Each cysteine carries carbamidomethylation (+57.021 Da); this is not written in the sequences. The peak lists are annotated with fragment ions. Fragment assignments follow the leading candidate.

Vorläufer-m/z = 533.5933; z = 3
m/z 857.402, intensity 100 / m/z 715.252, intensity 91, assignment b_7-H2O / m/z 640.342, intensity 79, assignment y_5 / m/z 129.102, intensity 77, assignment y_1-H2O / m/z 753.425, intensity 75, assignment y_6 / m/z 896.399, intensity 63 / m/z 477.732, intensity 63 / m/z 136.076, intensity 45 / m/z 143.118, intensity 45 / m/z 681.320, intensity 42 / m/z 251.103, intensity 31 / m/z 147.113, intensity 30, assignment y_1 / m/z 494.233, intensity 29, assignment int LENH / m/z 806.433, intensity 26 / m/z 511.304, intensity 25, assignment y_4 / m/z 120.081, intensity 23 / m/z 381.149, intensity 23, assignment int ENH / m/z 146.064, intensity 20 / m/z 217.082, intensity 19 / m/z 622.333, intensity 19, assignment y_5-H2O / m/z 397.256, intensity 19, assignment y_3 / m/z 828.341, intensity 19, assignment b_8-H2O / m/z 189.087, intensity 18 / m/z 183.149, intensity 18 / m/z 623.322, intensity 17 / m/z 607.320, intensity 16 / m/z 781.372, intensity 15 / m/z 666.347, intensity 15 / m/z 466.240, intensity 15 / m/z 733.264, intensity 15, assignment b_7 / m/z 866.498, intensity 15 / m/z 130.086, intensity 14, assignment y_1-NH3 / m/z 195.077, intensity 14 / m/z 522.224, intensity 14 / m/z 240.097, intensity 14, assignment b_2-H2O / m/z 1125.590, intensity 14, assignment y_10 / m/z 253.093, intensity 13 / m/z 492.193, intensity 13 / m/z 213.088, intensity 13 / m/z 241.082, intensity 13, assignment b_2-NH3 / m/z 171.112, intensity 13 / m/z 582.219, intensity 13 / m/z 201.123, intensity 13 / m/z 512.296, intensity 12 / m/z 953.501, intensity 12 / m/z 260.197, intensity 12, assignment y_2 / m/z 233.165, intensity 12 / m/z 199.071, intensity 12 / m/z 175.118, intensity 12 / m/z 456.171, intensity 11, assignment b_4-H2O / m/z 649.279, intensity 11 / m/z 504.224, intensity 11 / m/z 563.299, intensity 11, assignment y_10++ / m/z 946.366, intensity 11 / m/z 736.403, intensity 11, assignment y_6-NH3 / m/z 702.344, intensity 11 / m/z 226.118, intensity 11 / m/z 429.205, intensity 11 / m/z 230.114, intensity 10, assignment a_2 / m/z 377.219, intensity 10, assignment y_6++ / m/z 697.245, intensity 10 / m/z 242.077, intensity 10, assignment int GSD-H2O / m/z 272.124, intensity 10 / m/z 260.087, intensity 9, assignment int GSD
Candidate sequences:
* QESEGSDLLENHIK (0.99)
PTMs: none; Molecular formula: C66H107N19O27; Intensity explained: 43%; Bond coverage: 8 of 13; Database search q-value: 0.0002; Protein: Intermembrane lipid transfer protein VPS13C (VPS13C, Q709C8); Taxon: Homo sapiens; Stretches of unproven order: Q1-E4, G5-D7

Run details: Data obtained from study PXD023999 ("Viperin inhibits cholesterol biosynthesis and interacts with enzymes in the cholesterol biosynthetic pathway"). The sample material stems from Homo sapiens. Experimental condition: strain: HEK293T; material: cells; genotype: 3x-FLAG-viperin overexpression; treatment: anti-FLAG pull-down; extract: anti-FLAG immunoprecipitation. The peptides come from proteins digested with trypsin. For these measurements the instrument was Orbitrap Fusion and fragmentation was done by HCD.